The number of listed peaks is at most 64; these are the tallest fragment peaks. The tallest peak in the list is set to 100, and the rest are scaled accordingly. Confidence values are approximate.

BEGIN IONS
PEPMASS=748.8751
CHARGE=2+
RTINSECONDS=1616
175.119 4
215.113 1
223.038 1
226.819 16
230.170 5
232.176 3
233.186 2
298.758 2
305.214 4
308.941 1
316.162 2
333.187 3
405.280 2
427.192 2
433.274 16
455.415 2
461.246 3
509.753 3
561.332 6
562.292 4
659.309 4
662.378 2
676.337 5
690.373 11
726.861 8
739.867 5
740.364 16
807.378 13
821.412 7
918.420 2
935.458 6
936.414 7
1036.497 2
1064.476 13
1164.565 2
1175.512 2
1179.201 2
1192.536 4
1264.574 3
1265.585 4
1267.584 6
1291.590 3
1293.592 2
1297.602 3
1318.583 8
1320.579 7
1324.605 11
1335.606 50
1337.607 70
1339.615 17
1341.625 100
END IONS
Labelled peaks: 175.12 (y1 +R), 333.19 (y3 +TG), 461.25 (y4 +Q), 562.29 (y5 +T), 676.34 (y6 +N), 807.38 (y7 +M), 936.41 (y8 +E), 1064.48 (y9 +Q), 433.27 (b1 +[TMTpro]-Q), 561.33 (b2 +Q), 690.37 (b3 +E), 821.41 (b4 +M), 935.46 (b5 +N), 1036.50 (b6 +T), 1164.57 (b7 +Q), 215.11 (y2-NH3), 316.16 (y3-NH3), 659.31 (y6-NH3), 405.28 (a1), 662.38 (a3), 739.87 (p-H2O^2), 740.36 (p-NH3^2), 305.21 (cleaved tag)
Leading candidate: [TMTpro]-QQEMNTQTGR
Reliability: 99%
Mods: a TMTpro tag on the N-terminus
Matched intensity: 29%
Measured neutral mass: 1495.736 Da
Order not fixed by the main ion series: T8-G9

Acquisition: Digestion protease: trypsin. Measured on Orbitrap Fusion Lumos.